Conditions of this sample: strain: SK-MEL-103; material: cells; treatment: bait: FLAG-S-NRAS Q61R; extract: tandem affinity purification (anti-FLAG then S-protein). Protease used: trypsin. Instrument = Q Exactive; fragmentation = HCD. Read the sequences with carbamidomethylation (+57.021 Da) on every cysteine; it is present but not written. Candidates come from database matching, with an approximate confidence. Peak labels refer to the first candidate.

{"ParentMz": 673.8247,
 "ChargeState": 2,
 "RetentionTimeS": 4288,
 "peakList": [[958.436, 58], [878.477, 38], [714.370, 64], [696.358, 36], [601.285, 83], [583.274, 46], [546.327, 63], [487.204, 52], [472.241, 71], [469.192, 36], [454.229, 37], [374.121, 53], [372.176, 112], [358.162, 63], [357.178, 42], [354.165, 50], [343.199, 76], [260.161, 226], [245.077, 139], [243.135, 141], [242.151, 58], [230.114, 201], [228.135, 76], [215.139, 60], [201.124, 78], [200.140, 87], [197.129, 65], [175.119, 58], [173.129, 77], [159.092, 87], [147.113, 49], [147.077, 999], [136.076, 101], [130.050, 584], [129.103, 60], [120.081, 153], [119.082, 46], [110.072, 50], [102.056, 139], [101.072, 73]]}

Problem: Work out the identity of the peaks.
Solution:
m/z 101.072: immonium Q
m/z 102.056: immonium E
m/z 130.050: y1-17
m/z 147.077: y1
m/z 230.114: b2
m/z 242.151: y2-18
m/z 243.135: y2-17
m/z 245.077: int. ED
m/z 260.161: y2
m/z 343.199: b3
m/z 358.162: int. LED
m/z 372.176: y3-17
m/z 374.121: int. EDE
m/z 454.229: b4-18
m/z 472.241: b4
m/z 487.204: y4-17
m/z 583.274: b5-18
m/z 601.285: b5
m/z 696.358: b6-18
m/z 714.370: b6
m/z 958.436: b8

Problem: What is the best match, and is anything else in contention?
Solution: TQLEELEDELQ
Confidence: 0.99

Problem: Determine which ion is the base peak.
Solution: The peak at m/z 147.077 is the ion y1, which here means the last residue (Q), charge 1+.

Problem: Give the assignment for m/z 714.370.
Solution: m/z 714.370 is identified as b6, representing the first 6 residues (TQLEEL), charge 1+.